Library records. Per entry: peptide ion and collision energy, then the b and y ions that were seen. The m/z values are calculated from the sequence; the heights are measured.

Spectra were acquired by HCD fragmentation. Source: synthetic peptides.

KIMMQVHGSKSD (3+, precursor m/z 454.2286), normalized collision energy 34
- 134.045 (619) = y(1)
- 221.077 (523) = y(2)
- 242.186 (190) = b(2)
- 315.646 (428) = y(6) 2+
- 349.172 (190) = y(3)
- 365.180 (48) = y(7) 2+
- 373.227 (48) = b(3)
- 429.209 (190) = y(8) 2+
- 436.204 (143) = y(4)
- 463.241 (48) = b(8) 2+
- 493.225 (809) = y(5)
- 494.729 (523) = y(9) 2+
- 504.267 (143) = b(4)
- 506.757 (95) = b(9) 2+
- 560.250 (809) = y(10) 2+
- 614.320 (48) = b(11) 2+
- 616.792 (381) = y(11) 2+
- 630.284 (999) = y(6)
- 729.353 (333) = y(7)
- 731.394 (95) = b(6)
- 857.411 (238) = y(8)
- 988.452 (381) = y(9)
- 1119.492 (95) = y(10)

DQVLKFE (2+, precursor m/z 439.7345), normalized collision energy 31
- 148.060 (170) = y(1)
- 244.093 (999) = b(2)
- 295.129 (240) = y(2)
- 343.161 (150) = b(3)
- 423.224 (470) = y(3)
- 456.245 (20) = b(4)
- 536.308 (549) = y(4)
- 635.376 (470) = y(5)
- 731.409 (20) = b(6)

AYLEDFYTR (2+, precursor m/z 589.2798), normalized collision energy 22
- 175.119 (30) = y(1)
- 235.108 (879) = b(2)
- 276.167 (70) = y(2)
- 348.192 (280) = b(3)
- 439.230 (120) = y(3)
- 472.230 (480) = y(7) 2+
- 477.234 (100) = b(4)
- 553.761 (160) = y(8) 2+
- 586.298 (140) = y(4)
- 592.261 (50) = b(5)
- 701.325 (460) = y(5)
- 739.330 (30) = b(6)
- 830.368 (809) = y(6)
- 902.393 (20) = b(7)
- 943.452 (999) = y(7)
- 1106.515 (10) = y(8)

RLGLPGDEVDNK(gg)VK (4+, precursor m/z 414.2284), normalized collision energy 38
- 147.113 (240) = y(1)
- 246.181 (190) = y(2)
- 270.192 (60) = b(2)
- 327.214 (999) = b(3)
- 440.298 (779) = b(4)
- 488.319 (130) = y(3)
- 594.372 (40) = b(6)
- 602.362 (130) = y(4)
- 709.399 (130) = b(7)
- 717.389 (170) = y(5)
- 816.457 (60) = y(6)
- 838.442 (50) = b(8)
- 945.500 (10) = y(7)
- 1060.527 (20) = y(8)
- 1117.548 (30) = y(9)

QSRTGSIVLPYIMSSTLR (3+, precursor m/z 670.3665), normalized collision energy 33
- 175.119 (90) = y(1)
- 288.203 (70) = y(2)
- 365.696 (80) = b(7) 2+
- 389.251 (10) = y(3)
- 415.230 (100) = b(8) 2+
- 471.772 (30) = b(9) 2+
- 476.283 (70) = y(4)
- 520.298 (40) = b(10) 2+
- 534.281 (200) = y(9) 2+
- 563.315 (290) = y(5)
- 590.823 (10) = y(10) 2+
- 617.300 (130) = b(6)
- 694.355 (519) = y(6)
- 730.384 (509) = b(7)
- 807.439 (450) = y(7)
- 829.453 (759) = b(8)
- 942.537 (549) = b(9)
- 970.503 (260) = y(8)
- 1067.555 (999) = y(9)
- 1180.639 (80) = y(10)
- 1202.653 (50) = b(11)

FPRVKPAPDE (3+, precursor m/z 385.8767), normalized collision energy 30
- 148.060 (729) = y(1)
- 263.087 (130) = y(2)
- 314.700 (30) = b(5) 2+
- 360.140 (160) = y(3)
- 363.227 (320) = b(6) 2+
- 398.745 (609) = b(7) 2+
- 401.230 (90) = b(3)
- 431.177 (40) = y(4)
- 447.271 (60) = b(8) 2+
- 500.298 (70) = b(4)
- 504.785 (999) = b(9) 2+
- 628.393 (350) = b(5)
- 725.446 (60) = b(6)
- 796.483 (330) = b(7)
- 911.495 (50) = y(8)

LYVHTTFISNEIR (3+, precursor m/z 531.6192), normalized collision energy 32
- 175.119 (100) = y(1)
- 277.155 (40) = b(2)
- 288.203 (190) = y(2)
- 309.664 (20) = y(5) 2+
- 366.206 (10) = y(6) 2+
- 417.246 (80) = y(3)
- 513.282 (40) = b(4)
- 531.289 (370) = y(4)
- 609.317 (70) = y(10) 2+
- 614.330 (40) = b(5)
- 618.321 (999) = y(5)
- 658.852 (20) = y(11) 2+
- 715.377 (100) = b(6)
- 731.405 (200) = y(6)
- 740.383 (40) = y(12) 2+
- 862.446 (210) = b(7)
- 878.473 (50) = y(7)
- 975.530 (20) = b(8)
- 979.521 (50) = y(8)
- 1062.562 (20) = b(9)
- 1080.568 (80) = y(9)

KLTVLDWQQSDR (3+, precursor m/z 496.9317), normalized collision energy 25
- 175.119 (90) = y(1)
- 242.186 (40) = b(2)
- 253.122 (60) = y(4) 2+
- 290.146 (50) = y(2)
- 317.151 (50) = y(5) 2+
- 343.234 (40) = b(3)
- 377.178 (400) = y(3)
- 410.191 (80) = y(6) 2+
- 428.750 (100) = b(7) 2+
- 442.302 (190) = b(4)
- 492.779 (30) = b(8) 2+
- 505.237 (999) = y(4)
- 524.246 (20) = y(8) 2+
- 555.386 (200) = b(5)
- 633.295 (300) = y(5)
- 670.413 (669) = b(6)
- 819.374 (50) = y(6)
- 856.493 (190) = b(7)
- 934.401 (40) = y(7)
- 984.551 (70) = b(8)

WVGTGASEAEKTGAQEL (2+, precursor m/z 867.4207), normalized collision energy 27
- 132.102 (100) = y(1)
- 261.145 (100) = y(2)
- 286.155 (799) = b(2)
- 343.176 (240) = b(3)
- 389.203 (130) = y(3)
- 444.224 (150) = b(4)
- 460.240 (30) = y(4)
- 501.246 (70) = b(5)
- 517.262 (40) = y(5)
- 572.283 (140) = b(6)
- 618.309 (130) = y(6)
- 645.812 (10) = y(13) 2+
- 659.315 (110) = b(7)
- 673.323 (60) = b(14) 2+
- 696.336 (20) = y(14) 2+
- 724.847 (210) = y(15) 2+
- 737.352 (70) = b(15) 2+
- 746.404 (400) = y(7)
- 774.381 (180) = y(16) 2+
- 788.357 (80) = b(8)
- 801.873 (160) = b(16) 2+
- 859.394 (140) = b(9)
- 875.447 (300) = y(8)
- 946.484 (450) = y(9)
- 988.437 (60) = b(10)
- 1075.527 (220) = y(10)
- 1116.532 (50) = b(11)
- 1162.559 (529) = y(11)
- 1217.580 (60) = b(12)
- 1233.596 (170) = y(12)
- 1274.601 (40) = b(13)
- 1290.617 (410) = y(13)
- 1345.638 (100) = b(14)
- 1391.665 (170) = y(14)
- 1448.686 (999) = y(15)
- 1473.697 (40) = b(15)
- 1547.755 (80) = y(16)

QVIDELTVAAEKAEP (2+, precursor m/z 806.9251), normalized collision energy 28
- 116.071 (999) = y(1)
- 228.134 (999) = b(2)
- 341.218 (324) = b(3)
- 444.245 (310) = y(4)
- 456.245 (127) = b(4)
- 573.288 (281) = y(5)
- 585.288 (310) = b(5)
- 644.325 (324) = y(6)
- 684.872 (127) = b(13) 2+
- 698.372 (211) = b(6)
- 715.362 (676) = y(7)
- 749.393 (633) = b(14) 2+
- 799.420 (169) = b(7)
- 814.430 (239) = y(8)
- 898.488 (155) = b(8)
- 915.478 (436) = y(9)
- 1028.562 (211) = y(10)
- 1169.605 (98) = b(11)
- 1272.632 (310) = y(12)
- 1368.737 (141) = b(13)
- 1385.716 (394) = y(13)
- 1497.780 (281) = b(14)

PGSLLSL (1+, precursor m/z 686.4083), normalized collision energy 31
- 155.081 (100) = b(2)
- 219.134 (80) = y(2)
- 242.114 (529) = b(3)
- 355.198 (999) = b(4)
- 468.282 (470) = b(5)
- 555.314 (130) = b(6)

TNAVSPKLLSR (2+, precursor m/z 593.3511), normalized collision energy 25
- 175.119 (50) = y(1)
- 216.098 (340) = b(2)
- 262.151 (50) = y(2)
- 287.135 (659) = b(3)
- 357.237 (30) = y(6) 2+
- 375.235 (60) = y(3)
- 386.203 (220) = b(4)
- 400.753 (100) = y(7) 2+
- 450.287 (110) = y(8) 2+
- 473.235 (100) = b(5)
- 485.806 (430) = y(9) 2+
- 488.319 (50) = y(4)
- 542.827 (180) = y(10) 2+
- 616.414 (10) = y(5)
- 713.467 (490) = y(6)
- 800.499 (999) = y(7)
- 899.567 (330) = y(8)
- 924.551 (40) = b(9)
- 970.604 (210) = y(9)
- 1011.583 (20) = b(10)